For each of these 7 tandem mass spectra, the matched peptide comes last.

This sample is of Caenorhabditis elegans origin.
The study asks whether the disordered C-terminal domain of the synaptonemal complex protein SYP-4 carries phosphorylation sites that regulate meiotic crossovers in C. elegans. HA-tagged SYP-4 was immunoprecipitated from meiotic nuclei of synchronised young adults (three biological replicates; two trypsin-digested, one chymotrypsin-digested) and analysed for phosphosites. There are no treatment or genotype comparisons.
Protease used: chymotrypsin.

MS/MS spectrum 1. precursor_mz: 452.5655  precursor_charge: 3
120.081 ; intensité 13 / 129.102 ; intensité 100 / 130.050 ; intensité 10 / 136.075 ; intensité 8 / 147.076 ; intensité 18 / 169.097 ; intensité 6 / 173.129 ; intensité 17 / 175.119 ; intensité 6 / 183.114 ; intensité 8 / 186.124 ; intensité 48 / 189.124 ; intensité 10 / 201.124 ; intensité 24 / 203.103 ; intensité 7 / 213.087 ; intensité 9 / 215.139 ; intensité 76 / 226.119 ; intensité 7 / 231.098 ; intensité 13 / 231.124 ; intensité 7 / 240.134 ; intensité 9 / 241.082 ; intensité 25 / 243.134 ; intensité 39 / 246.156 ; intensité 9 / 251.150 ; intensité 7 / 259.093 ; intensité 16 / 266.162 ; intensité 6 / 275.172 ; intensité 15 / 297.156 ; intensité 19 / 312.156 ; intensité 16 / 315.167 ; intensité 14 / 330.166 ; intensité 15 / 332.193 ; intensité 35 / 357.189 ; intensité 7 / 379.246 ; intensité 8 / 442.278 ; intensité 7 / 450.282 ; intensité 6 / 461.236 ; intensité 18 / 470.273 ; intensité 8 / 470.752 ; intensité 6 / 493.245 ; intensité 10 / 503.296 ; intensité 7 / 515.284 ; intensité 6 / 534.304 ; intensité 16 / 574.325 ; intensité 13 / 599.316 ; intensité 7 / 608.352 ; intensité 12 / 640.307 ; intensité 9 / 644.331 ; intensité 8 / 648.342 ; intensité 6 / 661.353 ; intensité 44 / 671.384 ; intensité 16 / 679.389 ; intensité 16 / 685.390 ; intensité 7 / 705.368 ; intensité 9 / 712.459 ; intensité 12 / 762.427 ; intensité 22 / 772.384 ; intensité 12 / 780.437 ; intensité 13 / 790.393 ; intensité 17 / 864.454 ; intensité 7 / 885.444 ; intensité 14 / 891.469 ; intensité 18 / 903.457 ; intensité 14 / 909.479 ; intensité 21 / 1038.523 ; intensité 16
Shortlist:
1) KHLASAATEEEVA - very likely, 90%
Explained intensity: 14%
From protein: Cytochrome b-c1 complex subunit 1, mitochondrial (ucr-1, P98080)
Species: Caenorhabditis elegans
Termini: one end was not made by the enzyme
Fragment annotation:
* 189.124 = y2
* 266.162 = b2
* 379.246 = b3
* 450.282 = b4
* 608.352 = b6
* 679.389 = b7
* 762.427 = b8-H2O
* 780.437 = b8
* 891.469 = b9-H2O
* 909.479 = b9
* 1038.523 = b10

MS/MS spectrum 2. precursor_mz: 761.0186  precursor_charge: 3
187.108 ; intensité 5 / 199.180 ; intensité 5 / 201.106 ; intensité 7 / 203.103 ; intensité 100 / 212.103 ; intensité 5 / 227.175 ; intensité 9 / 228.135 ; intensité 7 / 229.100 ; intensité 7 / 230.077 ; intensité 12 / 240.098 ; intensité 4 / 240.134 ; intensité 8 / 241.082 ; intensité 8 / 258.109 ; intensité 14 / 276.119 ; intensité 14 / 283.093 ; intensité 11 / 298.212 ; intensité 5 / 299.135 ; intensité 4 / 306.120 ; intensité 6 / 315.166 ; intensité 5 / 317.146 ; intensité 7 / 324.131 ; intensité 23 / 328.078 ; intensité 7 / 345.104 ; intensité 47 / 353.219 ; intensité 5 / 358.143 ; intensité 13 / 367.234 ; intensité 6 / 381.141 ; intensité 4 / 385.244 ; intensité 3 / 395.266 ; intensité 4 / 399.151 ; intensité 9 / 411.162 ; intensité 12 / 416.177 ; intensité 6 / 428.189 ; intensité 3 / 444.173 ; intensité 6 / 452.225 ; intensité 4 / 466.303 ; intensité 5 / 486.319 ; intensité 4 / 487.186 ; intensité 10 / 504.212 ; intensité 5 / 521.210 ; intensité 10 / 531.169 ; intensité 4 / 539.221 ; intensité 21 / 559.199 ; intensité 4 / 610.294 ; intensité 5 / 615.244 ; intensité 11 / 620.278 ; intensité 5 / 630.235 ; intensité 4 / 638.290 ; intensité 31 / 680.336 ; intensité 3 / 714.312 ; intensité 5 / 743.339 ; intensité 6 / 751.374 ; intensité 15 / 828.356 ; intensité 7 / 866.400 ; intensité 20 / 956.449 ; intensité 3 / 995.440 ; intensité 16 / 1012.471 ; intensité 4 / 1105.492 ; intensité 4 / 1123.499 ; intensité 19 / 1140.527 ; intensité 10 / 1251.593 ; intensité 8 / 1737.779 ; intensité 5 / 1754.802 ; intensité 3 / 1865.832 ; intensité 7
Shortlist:
1) DAHSQVLDEQKPMEEQVNPS - near certain, 99%
Explained intensity: 65%
From protein: Glutamate dehydrogenase (gdh-1, Q23621)
Species: Caenorhabditis elegans
Termini: one end was not made by the enzyme
Fragment annotation:
* 201.106 = PM-CO internal
* 203.103 = y2
* 212.103 = NP internal
* 228.135 = QV internal
* 229.100 = PM internal
* 240.098 = EQ-H2O internal
* 258.109 = EQ internal
* 299.135 = y3-H2O
* 306.120 = b3-H2O
* 315.166 = SQV internal
* 317.146 = y3
* 324.131 = b3
* 358.143 = PME internal
* 411.162 = b4
* 452.225 = HSQV internal
* 487.186 = PMEE internal
* 521.210 = b5-H2O
* 539.221 = b5
* 610.294 = a6
* 615.244 = PMEEQ internal
* 620.278 = b6-H2O
* 638.290 = b6
* 714.312 = PMEEQV internal
* 751.374 = b7
* 866.400 = b8
* 995.440 = b9
* 1105.492 = b10-H2O
* 1123.499 = b10
* 1140.527 = y10-H2O
* 1251.593 = b11
* 1737.779 = b15
* 1865.832 = b16

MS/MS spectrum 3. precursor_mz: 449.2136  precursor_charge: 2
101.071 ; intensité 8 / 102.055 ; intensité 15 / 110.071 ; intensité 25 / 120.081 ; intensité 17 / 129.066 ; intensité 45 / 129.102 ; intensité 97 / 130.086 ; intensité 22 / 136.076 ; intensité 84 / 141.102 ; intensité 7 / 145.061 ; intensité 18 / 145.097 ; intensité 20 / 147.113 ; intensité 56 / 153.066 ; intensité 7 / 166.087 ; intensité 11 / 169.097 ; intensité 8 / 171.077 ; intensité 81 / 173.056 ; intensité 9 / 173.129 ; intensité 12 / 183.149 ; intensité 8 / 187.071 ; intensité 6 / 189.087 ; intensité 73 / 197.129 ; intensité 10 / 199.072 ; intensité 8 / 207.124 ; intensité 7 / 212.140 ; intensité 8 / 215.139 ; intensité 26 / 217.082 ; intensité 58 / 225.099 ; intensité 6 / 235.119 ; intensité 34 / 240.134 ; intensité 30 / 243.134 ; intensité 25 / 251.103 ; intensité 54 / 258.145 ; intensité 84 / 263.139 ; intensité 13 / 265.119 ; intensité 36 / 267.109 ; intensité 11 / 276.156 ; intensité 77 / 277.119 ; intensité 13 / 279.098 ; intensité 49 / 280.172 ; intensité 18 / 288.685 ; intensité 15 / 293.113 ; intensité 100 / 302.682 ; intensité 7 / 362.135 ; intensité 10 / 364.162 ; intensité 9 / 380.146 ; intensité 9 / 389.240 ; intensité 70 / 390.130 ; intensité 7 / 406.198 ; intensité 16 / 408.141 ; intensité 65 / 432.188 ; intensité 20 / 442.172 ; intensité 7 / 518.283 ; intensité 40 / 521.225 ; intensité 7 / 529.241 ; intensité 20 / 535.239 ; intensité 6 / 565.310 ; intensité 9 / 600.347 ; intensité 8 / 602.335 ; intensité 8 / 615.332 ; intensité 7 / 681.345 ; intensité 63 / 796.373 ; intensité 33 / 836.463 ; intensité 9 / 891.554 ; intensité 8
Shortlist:
1) TDYEIEK - near certain, 99%
Explained intensity: 51%
From protein: Glutamate dehydrogenase (gdh-1, Q23621)
Species: Caenorhabditis elegans
Termini: one end was not made by the enzyme
Fragment annotation:
* 102.055 = E immonium
* 129.102 = y1-H2O
* 130.086 = y1-NH3
* 136.076 = Y immonium
* 147.113 = y1
* 189.087 = a2
* 199.072 = b2-H2O
* 217.082 = b2
* 258.145 = y2-H2O
* 276.156 = y2
* 362.135 = b3-H2O
* 380.146 = b3
* 389.240 = y3
* 390.130 = DYE-H2O internal
* 406.198 = YEI internal
* 408.141 = DYE internal
* 518.283 = y4
* 521.225 = DYEI internal
* 535.239 = YEIE internal
* 681.345 = y5
* 796.373 = y6

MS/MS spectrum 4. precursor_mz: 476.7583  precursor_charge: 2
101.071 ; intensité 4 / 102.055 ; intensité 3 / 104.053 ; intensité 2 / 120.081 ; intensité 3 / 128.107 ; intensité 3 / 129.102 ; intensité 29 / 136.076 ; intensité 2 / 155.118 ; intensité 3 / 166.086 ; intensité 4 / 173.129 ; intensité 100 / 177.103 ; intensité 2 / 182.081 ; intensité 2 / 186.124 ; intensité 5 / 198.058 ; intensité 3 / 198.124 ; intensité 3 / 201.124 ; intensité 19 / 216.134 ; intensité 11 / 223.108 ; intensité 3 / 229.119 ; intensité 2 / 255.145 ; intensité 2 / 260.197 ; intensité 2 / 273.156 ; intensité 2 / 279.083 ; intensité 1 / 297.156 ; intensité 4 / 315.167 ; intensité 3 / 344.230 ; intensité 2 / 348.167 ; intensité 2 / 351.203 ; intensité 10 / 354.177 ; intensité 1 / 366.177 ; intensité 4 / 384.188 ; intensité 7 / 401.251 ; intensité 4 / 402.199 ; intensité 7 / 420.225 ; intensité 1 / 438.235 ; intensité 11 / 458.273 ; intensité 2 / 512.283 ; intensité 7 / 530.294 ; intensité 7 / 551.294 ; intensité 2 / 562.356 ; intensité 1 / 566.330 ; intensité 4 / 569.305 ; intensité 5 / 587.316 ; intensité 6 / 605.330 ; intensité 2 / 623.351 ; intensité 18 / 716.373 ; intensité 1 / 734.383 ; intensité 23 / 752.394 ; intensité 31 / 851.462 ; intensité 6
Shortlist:
1) TVEGKSKGF - near certain, 99%
Explained intensity: 74%
Termini: one end was not made by the enzyme
Fragment annotation:
* 102.055 = E immonium
* 120.081 = F immonium
* 166.086 = y1
* 173.129 = a2
* 186.124 = GK internal
* 198.124 = KS-H2O internal
* 201.124 = b2
* 216.134 = KS internal
* 223.108 = y2
* 229.119 = VE internal
* 255.145 = GKS-H2O internal
* 273.156 = GKS internal
* 297.156 = EGK-H2O internal
* 315.167 = EGK internal
* 344.230 = KSK internal
* 351.203 = y3
* 401.251 = GKSK internal
* 402.199 = EGKS internal
* 420.225 = y4-H2O
* 438.235 = y4
* 566.330 = y5
* 623.351 = y6
* 734.383 = y7-H2O
* 752.394 = y7
* 851.462 = y8

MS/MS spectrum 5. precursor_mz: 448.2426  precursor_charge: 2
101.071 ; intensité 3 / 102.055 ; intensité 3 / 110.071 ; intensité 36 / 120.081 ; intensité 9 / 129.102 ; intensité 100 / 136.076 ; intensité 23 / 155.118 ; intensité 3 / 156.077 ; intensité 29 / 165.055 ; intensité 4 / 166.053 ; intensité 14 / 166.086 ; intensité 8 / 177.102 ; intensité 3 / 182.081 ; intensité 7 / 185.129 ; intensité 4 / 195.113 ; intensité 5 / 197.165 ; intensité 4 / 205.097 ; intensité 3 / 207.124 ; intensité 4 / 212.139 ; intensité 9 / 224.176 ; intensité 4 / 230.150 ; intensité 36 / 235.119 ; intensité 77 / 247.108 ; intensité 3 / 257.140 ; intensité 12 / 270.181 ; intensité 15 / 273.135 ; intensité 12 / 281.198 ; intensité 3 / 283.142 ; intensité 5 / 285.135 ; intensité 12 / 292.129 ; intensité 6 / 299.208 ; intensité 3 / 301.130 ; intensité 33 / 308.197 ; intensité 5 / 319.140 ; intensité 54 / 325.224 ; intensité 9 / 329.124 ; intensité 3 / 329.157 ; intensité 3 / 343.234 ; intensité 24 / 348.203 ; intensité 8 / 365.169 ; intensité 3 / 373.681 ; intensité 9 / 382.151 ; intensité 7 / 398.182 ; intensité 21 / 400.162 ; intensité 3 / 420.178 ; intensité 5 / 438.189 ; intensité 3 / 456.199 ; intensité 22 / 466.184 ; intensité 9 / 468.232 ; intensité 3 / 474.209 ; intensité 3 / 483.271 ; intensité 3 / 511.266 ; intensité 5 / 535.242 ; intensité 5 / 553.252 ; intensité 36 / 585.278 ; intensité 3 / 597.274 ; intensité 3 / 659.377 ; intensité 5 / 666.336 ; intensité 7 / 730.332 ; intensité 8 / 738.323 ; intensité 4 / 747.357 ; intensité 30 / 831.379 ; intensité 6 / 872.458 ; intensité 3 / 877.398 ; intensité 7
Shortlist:
1) TKIPHYH - near certain, 99%
Explained intensity: 45%
From protein: Delta(12) fatty acid desaturase fat-2 (fat-2, G5EGA5)
Species: Caenorhabditis elegans
Termini: one end was not made by the enzyme
Fragment annotation:
* 110.071 = H immonium
* 136.076 = Y immonium
* 156.077 = y1
* 212.139 = b2-H2O
* 230.150 = b2
* 301.130 = y2-H2O
* 319.140 = y2
* 325.224 = b3-H2O
* 343.234 = b3
* 348.203 = IPH internal
* 398.182 = PHY internal
* 438.189 = y3-H2O
* 456.199 = y3
* 511.266 = IPHY internal
* 535.242 = y4-H2O
* 553.252 = y4
* 666.336 = y5

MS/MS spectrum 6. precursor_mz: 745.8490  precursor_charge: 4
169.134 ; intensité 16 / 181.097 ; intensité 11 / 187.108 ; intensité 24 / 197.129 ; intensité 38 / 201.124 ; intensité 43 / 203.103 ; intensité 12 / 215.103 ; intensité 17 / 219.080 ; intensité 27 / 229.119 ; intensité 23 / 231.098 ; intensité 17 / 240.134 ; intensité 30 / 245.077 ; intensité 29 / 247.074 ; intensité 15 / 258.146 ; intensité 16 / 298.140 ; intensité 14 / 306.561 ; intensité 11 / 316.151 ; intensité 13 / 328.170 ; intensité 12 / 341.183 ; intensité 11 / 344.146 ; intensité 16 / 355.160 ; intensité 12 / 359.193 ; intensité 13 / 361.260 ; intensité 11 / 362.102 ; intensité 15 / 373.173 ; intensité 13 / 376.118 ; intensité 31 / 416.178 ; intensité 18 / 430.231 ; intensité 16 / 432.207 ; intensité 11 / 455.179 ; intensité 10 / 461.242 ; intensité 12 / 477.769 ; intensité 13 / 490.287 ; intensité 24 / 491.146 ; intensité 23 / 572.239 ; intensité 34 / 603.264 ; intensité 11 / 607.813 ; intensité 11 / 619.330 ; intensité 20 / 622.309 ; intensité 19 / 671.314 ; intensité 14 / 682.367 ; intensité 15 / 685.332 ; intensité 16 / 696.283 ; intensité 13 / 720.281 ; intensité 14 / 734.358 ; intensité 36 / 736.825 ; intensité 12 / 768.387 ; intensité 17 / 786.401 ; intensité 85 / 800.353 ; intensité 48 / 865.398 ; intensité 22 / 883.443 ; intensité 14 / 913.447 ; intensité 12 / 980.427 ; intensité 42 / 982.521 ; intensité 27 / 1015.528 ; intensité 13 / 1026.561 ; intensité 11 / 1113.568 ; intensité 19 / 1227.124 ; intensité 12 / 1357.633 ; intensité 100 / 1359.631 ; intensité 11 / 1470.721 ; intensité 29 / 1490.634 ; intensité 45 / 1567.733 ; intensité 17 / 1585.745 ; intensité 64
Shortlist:
1) DGKDKELPVMEDIDLSDVDMDEKTEL at M+1 - near certain, 99%
Explained intensity: 51%
From protein: protein disulfide-isomerase (CELE_Y49E10.4, Q9XTU8)
Species: Caenorhabditis elegans
Fragment annotation:
* 298.140 = DLS-H2O internal
* 316.151 = DLS internal
* 328.170 = PVM internal
* 341.183 = EKT-H2O internal
* 344.146 = DID internal
* 355.160 = DKE-H2O internal
* 359.193 = EKT internal
* 362.102 = DMD internal
* 373.173 = DKE internal
* 376.118 = MED internal
* 416.178 = b4
* 490.287 = y4
* 491.146 = DMDE internal
* 572.239 = PVMED internal
* 619.330 = y5
* 734.358 = y6
* 768.387 = b7-H2O
* 786.401 = b7
* 865.398 = y7
* 980.427 = y8
* 982.521 = b9
* 1113.568 = b10
* 1357.633 = b12
* 1470.721 = b13
* 1567.733 = b14-H2O
* 1585.745 = b14

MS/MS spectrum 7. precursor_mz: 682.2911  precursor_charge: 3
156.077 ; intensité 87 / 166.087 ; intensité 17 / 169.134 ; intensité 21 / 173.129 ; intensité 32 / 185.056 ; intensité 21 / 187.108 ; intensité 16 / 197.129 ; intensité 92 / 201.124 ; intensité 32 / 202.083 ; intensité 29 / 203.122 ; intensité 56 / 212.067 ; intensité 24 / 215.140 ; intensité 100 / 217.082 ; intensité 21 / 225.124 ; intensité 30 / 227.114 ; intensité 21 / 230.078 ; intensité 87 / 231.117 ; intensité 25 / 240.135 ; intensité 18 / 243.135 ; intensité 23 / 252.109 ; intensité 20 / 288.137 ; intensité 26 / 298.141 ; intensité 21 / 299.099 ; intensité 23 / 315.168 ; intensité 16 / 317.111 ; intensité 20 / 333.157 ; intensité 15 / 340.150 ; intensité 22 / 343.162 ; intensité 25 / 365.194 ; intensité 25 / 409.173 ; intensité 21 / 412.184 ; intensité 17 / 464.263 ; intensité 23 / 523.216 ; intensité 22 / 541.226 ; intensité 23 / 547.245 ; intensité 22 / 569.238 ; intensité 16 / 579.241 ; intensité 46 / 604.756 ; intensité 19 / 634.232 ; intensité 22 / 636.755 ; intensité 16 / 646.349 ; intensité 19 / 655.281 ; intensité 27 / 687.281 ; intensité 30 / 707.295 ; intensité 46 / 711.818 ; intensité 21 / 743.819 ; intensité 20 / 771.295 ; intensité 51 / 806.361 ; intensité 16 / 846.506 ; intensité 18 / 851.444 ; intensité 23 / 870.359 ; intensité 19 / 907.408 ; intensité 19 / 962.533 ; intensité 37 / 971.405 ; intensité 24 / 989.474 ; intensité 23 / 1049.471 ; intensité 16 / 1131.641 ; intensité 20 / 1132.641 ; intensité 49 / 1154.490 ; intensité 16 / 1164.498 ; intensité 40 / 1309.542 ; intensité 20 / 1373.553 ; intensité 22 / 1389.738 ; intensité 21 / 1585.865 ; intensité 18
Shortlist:
1) ELDNSLTDGETVHEMM[+15.9949]AH - very likely, 85%
2) ELDNSLTDGETVHEM[+15.9949]MAH - long shot, 15%
These differ only in where the modification sits.
Explained intensity: 45%
Termini: one end was not made by the enzyme
Fragment annotation under the best match:
* 156.077 = y1
* 215.140 = a2
* 225.124 = b2-H2O
* 227.114 = y2
* 243.135 = b2
* 299.099 = DNS-H2O internal
* 315.168 = NSL internal
* 317.111 = DNS internal
* 340.150 = b3-H2O
* 343.162 = LDN internal
* 541.226 = b5-H2O
* 547.245 = y10-CH4SO 2+
* 579.241 = y10 2+
* 604.756 = y11-CH4SO 2+
* 634.232 = y5
* 636.755 = y11 2+
* 655.281 = y12-CH4SO 2+
* 687.281 = y12 2+
* 707.295 = y6-CH4SO
* 711.818 = y13-CH4SO 2+
* 743.819 = y13 2+
* 771.295 = y6
* 806.361 = y7-CH4SO
* 870.359 = y7
* 907.408 = y8-CH4SO
* 971.405 = y8
* 1309.542 = y12-CH4SO
* 1373.553 = y12